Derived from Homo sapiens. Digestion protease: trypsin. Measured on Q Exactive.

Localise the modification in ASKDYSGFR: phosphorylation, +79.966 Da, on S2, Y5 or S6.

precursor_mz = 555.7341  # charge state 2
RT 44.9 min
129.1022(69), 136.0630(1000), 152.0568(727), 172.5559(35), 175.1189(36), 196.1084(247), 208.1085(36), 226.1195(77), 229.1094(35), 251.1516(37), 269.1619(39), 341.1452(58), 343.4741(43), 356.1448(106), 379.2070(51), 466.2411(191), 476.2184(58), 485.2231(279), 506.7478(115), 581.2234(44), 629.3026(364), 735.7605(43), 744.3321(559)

A fit to y5 at 629.3026 and y6 at 744.3321 is obtained with S2 and not with Y5. The ion evidence from y4 at 466.2411, y5 at 629.3026 and y6 at 744.3321 matches a modified S2 and not a modification on S6. Position of the modification: S2. Written out: AS(+79.97)KDYSGFR.

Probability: 99%
Peak annotations:
mz,ion
175.1189,y1
269.1619,b3-H3PO4
379.2070,y3
466.2411,y4
506.7478,p-H3PO4++
629.3026,y5
744.3321,y6